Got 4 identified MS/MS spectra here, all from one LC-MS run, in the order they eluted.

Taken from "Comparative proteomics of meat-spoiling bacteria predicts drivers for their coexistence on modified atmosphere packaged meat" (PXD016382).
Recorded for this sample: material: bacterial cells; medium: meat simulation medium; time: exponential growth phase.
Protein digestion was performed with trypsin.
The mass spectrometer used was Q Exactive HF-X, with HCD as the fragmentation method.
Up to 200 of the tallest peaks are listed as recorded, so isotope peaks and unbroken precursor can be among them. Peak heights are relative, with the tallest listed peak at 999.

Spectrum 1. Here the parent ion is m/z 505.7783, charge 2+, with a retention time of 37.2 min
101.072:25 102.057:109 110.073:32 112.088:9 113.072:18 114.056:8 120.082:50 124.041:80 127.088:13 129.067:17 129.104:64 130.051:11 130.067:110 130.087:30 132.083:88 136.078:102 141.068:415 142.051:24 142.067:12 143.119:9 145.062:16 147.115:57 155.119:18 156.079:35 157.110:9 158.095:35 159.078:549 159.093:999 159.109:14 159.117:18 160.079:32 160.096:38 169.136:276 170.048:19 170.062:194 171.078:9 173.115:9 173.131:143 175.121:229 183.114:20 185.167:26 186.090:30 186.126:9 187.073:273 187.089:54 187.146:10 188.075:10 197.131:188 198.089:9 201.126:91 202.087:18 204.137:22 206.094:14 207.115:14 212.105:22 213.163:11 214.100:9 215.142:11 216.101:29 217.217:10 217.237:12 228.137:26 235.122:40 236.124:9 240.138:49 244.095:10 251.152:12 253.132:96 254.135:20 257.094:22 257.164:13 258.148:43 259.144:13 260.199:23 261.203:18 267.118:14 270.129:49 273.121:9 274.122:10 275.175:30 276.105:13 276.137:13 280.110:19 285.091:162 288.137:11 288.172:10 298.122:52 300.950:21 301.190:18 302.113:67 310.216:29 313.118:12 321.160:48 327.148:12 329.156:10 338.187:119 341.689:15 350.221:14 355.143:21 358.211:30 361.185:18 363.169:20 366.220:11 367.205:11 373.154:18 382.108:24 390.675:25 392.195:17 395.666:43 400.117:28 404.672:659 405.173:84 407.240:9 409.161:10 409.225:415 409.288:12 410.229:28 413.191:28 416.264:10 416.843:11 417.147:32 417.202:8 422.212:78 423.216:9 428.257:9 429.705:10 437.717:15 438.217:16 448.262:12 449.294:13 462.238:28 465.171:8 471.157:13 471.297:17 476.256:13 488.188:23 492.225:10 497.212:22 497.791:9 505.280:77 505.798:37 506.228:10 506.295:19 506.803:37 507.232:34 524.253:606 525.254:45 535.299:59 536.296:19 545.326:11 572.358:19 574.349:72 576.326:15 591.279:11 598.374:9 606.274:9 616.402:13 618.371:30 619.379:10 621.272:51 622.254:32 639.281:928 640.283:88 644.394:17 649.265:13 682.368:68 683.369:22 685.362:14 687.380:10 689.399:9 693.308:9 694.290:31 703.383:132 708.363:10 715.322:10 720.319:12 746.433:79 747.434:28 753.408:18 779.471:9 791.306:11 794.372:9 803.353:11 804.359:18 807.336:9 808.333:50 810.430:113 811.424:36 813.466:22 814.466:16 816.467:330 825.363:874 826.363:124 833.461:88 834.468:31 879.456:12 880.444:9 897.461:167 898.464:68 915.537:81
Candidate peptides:
  ISGAFIM[Oxidation]QK (0.90)
Error: +15.2 ppm
Fragment matches: 101.072 imm Q, 120.082 imm F, 129.104 y1-H2O, 130.087 y1-NH3, 147.115 y1, 173.131 a2, 183.114 b2-H2O, 201.126 b2, 240.138 b3-H2O, 257.164 y2-H2O, 258.148 b3, 275.175 y2, 341.689 y5++, 358.211 y3-CH4SO, 422.212 y3, 423.216 y3 M+1, 448.262 a5, 471.297 y4-CH4SO, 476.256 b5, 535.299 y4, 618.371 y5-CH4SO, 619.379 y5-CH4SO M+1, 682.368 y5, 683.369 y5 M+1, 746.433 y7-CH4SO, 747.434 y7-CH4SO M+1, 753.408 y6, 810.430 y7, 833.461 y8-CH4SO, 834.468 y8-CH4SO M+1, 879.456 y8-H2O, 880.444 y8-NH3, 897.461 y8, 898.464 y8 M+1
Probably co-isolated: GEWDDAYR (2+), giving 175.121 y1, 187.073 b2, 338.187 y2, 373.154 b3, 409.225 y3, 488.188 b4, 524.253 y4, 639.281 y5, 825.363 y6

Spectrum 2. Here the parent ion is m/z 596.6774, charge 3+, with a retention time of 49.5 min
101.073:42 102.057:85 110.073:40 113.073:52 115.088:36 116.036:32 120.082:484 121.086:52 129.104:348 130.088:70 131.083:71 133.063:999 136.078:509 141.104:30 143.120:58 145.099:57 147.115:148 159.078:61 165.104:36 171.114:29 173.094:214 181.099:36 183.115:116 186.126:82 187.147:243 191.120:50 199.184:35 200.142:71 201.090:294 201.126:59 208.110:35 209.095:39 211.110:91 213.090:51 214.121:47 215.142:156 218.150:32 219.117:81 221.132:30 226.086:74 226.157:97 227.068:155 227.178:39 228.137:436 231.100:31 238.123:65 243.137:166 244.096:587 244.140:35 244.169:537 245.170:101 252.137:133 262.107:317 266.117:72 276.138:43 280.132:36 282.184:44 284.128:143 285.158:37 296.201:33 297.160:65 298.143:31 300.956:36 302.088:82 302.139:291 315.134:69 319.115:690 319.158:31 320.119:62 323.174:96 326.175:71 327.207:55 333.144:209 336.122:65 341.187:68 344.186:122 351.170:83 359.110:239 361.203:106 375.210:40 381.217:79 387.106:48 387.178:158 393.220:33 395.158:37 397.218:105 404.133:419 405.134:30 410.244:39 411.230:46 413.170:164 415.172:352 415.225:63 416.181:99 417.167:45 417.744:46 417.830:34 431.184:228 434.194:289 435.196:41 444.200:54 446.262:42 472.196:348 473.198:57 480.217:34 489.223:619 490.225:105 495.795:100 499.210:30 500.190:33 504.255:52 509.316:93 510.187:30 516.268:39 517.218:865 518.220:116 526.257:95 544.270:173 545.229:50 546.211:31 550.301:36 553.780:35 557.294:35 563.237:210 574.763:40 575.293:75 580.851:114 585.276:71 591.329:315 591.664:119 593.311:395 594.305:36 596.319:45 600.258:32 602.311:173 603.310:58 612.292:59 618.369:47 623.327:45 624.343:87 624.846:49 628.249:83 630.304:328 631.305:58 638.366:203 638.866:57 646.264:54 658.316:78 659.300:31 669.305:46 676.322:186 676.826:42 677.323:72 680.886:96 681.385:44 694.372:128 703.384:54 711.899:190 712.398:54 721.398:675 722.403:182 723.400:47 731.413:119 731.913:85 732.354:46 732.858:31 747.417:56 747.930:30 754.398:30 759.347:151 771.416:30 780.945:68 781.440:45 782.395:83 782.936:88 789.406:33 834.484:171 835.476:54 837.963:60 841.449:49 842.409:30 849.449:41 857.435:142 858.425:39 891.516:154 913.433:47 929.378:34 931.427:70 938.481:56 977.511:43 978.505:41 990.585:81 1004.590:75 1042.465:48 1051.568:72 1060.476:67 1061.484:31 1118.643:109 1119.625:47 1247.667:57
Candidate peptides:
  INVTLENGLIPDKYAK (0.99)
Error: +15.3 ppm
Fragment matches: 102.057 imm E, 129.104 y1-H2O, 130.088 y1-NH3, 136.078 imm Y, 147.115 y1, 200.142 a2, 201.126 y2-NH3, 211.110 b2-NH3, 218.150 y2, 228.137 b2, 327.207 b3, 361.203 y6++, 381.217 y3, 410.244 b4-H2O, 411.230 b4-NH3, 417.744 y7++, 509.316 y4, 624.343 y5, 680.886 y12++, 681.385 y12++ M+1, 703.384 y6-H2O, 721.398 y6, 722.403 y6 M+1, 723.400 y6 M+2, 731.413 y13++, 731.913 y13++ M+1, 780.945 y14++, 781.440 y14++ M+1, 834.484 y7, 837.963 y15++, 841.449 b8, 1004.590 y9, 1118.643 y10

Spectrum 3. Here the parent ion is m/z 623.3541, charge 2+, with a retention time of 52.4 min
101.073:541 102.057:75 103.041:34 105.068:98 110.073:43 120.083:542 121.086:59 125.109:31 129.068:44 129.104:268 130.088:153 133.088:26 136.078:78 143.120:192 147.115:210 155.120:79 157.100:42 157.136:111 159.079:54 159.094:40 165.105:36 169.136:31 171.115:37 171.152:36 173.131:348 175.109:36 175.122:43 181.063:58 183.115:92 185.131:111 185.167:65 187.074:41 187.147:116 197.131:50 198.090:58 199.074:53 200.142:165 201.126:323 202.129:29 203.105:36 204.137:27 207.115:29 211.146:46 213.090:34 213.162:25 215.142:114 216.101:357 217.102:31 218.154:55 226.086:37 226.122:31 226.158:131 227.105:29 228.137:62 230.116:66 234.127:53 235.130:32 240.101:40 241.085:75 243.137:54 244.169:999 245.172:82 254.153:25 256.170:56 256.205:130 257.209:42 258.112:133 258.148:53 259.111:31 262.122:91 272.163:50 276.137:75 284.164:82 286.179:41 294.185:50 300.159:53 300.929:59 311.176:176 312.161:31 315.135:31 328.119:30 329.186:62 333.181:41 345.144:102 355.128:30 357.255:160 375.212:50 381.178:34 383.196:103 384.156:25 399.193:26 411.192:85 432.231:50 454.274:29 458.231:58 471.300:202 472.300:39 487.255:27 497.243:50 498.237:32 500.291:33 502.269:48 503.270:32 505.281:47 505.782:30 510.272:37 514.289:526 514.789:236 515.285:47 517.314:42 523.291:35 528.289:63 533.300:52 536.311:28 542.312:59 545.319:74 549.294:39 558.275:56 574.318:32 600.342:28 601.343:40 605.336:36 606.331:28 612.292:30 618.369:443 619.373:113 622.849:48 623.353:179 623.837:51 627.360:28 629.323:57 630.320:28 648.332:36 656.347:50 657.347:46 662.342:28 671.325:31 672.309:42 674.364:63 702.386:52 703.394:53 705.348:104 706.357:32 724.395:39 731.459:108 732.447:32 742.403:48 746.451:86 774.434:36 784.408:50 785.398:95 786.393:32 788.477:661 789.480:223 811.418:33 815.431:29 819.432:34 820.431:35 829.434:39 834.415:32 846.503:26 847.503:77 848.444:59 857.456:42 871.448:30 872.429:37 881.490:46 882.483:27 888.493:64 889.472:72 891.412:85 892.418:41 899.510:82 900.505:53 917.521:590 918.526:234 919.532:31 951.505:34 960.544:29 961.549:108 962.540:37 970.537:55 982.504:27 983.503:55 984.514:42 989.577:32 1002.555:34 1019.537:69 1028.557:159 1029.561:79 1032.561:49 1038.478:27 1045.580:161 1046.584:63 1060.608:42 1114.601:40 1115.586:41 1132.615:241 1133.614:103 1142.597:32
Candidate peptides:
  LSQEGLFNLPK (0.99)
Error: +13.8 ppm
Fragment matches: 101.073 imm Q, 102.057 imm E, 120.083 imm F, 121.086 imm F M+1, 129.104 y1-H2O, 130.088 y1-NH3, 143.120 internal GL-CO, 147.115 y1, 159.079 internal EG-CO, 171.115 internal GL, 173.131 a2, 183.115 b2-H2O, 187.074 internal EG, 198.090 internal SQ-H2O, 200.142 internal NL-CO, 201.126 b2, 202.129 b2 M+1, 211.146 internal LP, 216.101 internal SQ, 217.102 internal SQ M+1, 226.158 y2-H2O, 228.137 internal NL, 230.116 internal QE-CO, 234.127 internal FN-CO, 240.101 internal QE-H2O, 244.169 y2, 245.172 y2 M+1, 258.112 internal QE, 262.122 internal FN, 300.159 internal EGL, 311.176 b3-H2O, 312.161 b3-NH3, 315.135 internal QEG, 329.186 b3, 345.144 internal SQE, 357.255 y3, 432.231 internal GLFN, 454.274 y4-NH3, 458.231 b4, 471.300 y4, 472.300 y4 M+1, 497.243 b5-H2O, 514.289 y9-H2O++, 514.789 y9-H2O++ M+1, 523.291 y9++, 601.343 y5-NH3, 618.369 y5, 619.373 y5 M+1, 623.353 precursor++, 731.459 y6, 788.477 y7, 789.480 y7 M+1, 871.448 b8-H2O, 872.429 b8-NH3, 899.510 y8-H2O, 917.521 y8, 918.526 y8 M+1, 919.532 y8 M+2, 1028.557 y9-NH3, 1029.561 y9-NH3 M+1, 1045.580 y9, 1046.584 y9 M+1, 1114.601 y10-H2O, 1115.586 y10-NH3, 1132.615 y10, 1133.614 y10 M+1

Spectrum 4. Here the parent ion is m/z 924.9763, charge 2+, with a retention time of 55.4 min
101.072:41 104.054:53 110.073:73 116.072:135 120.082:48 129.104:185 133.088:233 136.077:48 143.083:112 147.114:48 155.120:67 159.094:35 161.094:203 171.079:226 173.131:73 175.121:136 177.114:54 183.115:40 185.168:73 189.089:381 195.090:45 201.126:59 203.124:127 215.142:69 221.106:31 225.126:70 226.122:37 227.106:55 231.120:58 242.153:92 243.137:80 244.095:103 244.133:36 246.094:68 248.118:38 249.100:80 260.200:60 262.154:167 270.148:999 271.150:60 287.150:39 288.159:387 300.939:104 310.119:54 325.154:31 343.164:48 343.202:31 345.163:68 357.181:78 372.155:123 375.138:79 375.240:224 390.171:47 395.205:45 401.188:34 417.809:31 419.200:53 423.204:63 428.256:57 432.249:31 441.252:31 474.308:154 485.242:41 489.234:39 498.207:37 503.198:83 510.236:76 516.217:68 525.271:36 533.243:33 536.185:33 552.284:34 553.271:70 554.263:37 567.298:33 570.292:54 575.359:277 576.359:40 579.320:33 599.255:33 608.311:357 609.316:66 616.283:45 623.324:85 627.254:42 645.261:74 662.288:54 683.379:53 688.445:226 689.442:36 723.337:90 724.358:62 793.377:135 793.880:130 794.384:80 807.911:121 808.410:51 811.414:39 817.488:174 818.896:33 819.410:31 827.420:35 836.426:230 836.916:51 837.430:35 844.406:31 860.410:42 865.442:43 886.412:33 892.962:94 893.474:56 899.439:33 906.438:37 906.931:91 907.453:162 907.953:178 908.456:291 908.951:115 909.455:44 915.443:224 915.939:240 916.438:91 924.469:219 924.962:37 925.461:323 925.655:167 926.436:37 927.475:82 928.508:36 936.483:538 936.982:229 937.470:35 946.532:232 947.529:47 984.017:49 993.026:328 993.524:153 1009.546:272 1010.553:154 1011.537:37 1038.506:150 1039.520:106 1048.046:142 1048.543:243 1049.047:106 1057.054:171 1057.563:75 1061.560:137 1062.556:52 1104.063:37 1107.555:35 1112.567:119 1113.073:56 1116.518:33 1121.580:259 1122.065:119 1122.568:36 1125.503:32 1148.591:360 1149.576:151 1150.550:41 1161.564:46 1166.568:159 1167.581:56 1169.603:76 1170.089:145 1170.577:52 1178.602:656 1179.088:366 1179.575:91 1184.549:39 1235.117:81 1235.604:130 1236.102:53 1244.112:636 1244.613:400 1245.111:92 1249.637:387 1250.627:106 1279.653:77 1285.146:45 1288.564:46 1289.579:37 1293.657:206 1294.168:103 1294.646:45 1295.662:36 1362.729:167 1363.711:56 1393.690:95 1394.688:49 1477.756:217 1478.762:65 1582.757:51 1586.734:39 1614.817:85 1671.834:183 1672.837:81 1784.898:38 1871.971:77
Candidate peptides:
  IEGGVNIQMALDPNSYK (0.90)
Error: +15.8 ppm
Fragment matches: 101.072 imm Q, 104.054 imm M, 129.104 y1-H2O, 136.077 imm Y, 147.114 y1, 215.142 a2, 225.126 b2-H2O, 243.137 b2, 357.181 b4, 552.284 b6-H2O, 553.271 b6-NH3, 570.292 b6, 608.311 y5, 609.316 y5 M+1, 683.379 b7, 723.337 y6, 819.410 y7-NH3, 836.426 y7, 837.430 y7 M+1, 907.453 y8, 1038.506 y9, 1166.568 y10, 1167.581 y10 M+1, 1279.653 y11, 1393.690 y12, 1394.688 y12 M+1